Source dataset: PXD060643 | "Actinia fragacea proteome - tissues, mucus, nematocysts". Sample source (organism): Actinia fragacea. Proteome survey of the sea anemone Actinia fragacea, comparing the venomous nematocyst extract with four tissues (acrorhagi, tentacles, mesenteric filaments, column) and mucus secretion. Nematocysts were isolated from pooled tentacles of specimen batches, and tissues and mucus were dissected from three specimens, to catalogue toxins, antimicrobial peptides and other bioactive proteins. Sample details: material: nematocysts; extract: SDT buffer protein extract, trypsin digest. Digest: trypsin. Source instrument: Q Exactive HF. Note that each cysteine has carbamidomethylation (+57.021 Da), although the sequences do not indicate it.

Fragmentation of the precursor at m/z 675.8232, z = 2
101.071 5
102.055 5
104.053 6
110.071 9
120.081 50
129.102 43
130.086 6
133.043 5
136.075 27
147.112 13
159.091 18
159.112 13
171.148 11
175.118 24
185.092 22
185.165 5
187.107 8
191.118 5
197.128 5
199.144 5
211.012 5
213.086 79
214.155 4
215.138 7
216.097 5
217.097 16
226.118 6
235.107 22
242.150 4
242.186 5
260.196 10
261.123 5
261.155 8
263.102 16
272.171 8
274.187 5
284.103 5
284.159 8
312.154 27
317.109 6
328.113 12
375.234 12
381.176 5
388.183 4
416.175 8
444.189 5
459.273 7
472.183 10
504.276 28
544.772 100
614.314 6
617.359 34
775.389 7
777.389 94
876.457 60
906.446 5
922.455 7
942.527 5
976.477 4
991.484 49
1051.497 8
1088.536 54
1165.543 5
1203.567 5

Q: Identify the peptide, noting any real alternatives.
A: FDPDVCIETVR (prob. 0.99)

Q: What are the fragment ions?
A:
y1 175.12
y2 274.19
y3 375.23
y4 504.28
y5 617.36
y6 777.39
y7 876.46
y8 991.48
y9 1088.54
y9^2+ 544.77
y10 1203.57
b2 263.10
a2 235.11
DP-CO internal 185.09
DP internal 213.09
PDV internal 312.15
DPD internal 328.11
PDVC internal 472.18
imm E 102.06
imm F 120.08
imm C(cam) 133.04

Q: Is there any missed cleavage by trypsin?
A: Count: 0.